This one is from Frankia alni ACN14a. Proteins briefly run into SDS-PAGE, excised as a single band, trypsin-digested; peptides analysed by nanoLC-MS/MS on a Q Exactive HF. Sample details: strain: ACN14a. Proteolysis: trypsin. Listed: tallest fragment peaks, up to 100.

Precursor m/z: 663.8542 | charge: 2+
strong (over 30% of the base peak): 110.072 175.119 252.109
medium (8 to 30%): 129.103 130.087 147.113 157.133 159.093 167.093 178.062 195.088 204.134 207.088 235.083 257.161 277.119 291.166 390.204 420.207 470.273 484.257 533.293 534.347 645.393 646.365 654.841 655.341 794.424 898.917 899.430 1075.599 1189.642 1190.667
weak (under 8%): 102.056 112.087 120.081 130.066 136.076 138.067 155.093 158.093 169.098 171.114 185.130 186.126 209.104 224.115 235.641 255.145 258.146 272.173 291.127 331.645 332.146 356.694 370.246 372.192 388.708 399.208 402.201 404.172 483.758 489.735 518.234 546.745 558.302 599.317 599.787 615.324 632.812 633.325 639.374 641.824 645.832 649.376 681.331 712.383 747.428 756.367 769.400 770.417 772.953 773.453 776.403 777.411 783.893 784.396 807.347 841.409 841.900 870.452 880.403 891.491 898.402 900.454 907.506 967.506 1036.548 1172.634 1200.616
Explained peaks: 147.113 = y1, 204.134 = y2, 291.166 = y3, 420.207 = y4, 533.293 = y5, 747.428 = y7, 1075.599 = y11, 1189.642 = y12, 252.109 = b2, 681.331 = b7, 794.424 = b8, 907.506 = b9, 1036.548 = b10, 129.103 = y1-H2O, 130.087 = y1-NH3, 186.126 = y2-H2O, 402.201 = y4-H2O, 235.083 = b2-NH3, 776.403 = b8-H2O, 388.708 = b8-H2O++, 224.115 = a2, 654.841 = precursor-H2O++, 655.341 = precursor-NH3++, 102.056 = imm(E), 110.072 = imm(H)
Assignment: HNGGTLTLLESGK
How sure: confident
Mods: none
Molecular formula: C56H95N17O20
Calculated monoisotopic mass: 1325.6939 Da
Precursor mass error: -0.1 ppm
Explained intensity: 43%
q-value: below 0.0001
Order not fixed by the main ion series: G3-L6